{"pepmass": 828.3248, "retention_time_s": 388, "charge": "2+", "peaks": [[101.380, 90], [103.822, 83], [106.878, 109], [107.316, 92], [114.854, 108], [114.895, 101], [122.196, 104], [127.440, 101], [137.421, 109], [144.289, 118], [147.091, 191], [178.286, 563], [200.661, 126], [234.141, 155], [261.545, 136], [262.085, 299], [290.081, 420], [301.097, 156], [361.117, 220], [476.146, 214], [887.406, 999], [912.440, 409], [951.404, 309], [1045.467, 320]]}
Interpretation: C(+57.02)EADASAPATC(+57.02)AEM(+15.99)R (confidence 0.80) / C(+57.02)EADASAP(+15.99)ATC(+57.02)AEMR (confidence 0.05)
Localization is not certain.
Source protein: Agrin (AGRN, O00468)
Protein positions: 891-905
Species: Homo sapiens
Observed mass: 1654.635 Da
Fragment annotation under the best match: a2 262.085 | b2 290.081 | b3 361.117 | b4 476.146 | y8-64 887.406 | y8 951.404 | y10-64 1045.467

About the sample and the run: Sample species: Homo sapiens. Protease used: trypsin. Mass spectrometer Thermo Orbitrap Fusion Lumos Tribrid, fragmentation HCD.